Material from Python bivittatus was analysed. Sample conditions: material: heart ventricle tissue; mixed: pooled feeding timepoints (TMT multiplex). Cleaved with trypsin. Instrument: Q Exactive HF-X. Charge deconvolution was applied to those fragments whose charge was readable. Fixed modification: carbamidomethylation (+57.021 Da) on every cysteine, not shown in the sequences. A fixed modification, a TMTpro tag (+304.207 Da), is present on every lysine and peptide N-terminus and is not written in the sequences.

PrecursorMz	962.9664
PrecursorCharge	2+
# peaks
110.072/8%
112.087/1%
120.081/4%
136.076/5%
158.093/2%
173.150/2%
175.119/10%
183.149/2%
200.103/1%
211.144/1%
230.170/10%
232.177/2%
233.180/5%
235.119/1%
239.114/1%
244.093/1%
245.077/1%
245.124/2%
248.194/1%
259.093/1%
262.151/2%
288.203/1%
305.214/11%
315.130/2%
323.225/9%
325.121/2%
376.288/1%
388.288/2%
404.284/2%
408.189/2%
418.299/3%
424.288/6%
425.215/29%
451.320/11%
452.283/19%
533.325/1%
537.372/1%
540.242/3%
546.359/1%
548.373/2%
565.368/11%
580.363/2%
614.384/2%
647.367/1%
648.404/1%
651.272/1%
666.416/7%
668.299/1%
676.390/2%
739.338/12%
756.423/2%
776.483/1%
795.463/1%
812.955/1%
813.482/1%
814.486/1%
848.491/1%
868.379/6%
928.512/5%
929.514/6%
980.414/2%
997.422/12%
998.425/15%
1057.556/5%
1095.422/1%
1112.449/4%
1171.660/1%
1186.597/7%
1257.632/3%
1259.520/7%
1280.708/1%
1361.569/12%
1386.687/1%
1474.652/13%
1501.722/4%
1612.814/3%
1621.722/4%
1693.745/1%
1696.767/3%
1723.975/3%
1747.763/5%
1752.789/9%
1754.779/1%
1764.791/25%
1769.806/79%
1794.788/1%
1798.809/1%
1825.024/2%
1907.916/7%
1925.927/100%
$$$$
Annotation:
m/z 112.087: imm R-NH3
m/z 120.081: imm F
m/z 136.076: imm Y
m/z 158.093: y(1)-NH3+
m/z 175.119: y(1)+
m/z 245.124: y(2)-NH3+
m/z 262.151: y(2)+
m/z 305.214: cleaved tag
m/z 315.130: int. AQD
m/z 408.189: y(3)-NH3+
m/z 424.288: a(1)+
m/z 425.215: y(3)+
m/z 452.283: b(1)+
m/z 537.372: a(2)+
m/z 540.242: y(4)+
m/z 565.368: b(2)+
m/z 648.404: b(3)-H2O+
m/z 651.272: y(5)-NH3+
m/z 666.416: b(3)+
m/z 668.299: y(5)+
m/z 739.338: y(6)+
m/z 813.482: b(4)+
m/z 868.379: y(7)+
m/z 928.512: b(5)+
m/z 997.422: y(8)+
m/z 998.425: y(8)+ 13C
m/z 1057.556: b(6)+
m/z 1095.422: y(9)-NH3+
m/z 1112.449: y(9)+
m/z 1186.597: b(7)+
m/z 1257.632: b(8)+
m/z 1259.520: y(10)+
Candidate sequences:
#1 FLTFDEEAQDYSR	firm
Elemental formula: C80[13C]7H126N18[15N]2O29; Precursor error: +0.4 ppm; Share of listed intensity explained: 35%; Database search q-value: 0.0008; From protein: Carnitine O-palmitoyltransferase 1, muscle isoform (CPT1B, A0A9F2REA5); Position in protein: 418-430; Specificity: one end was not made by the enzyme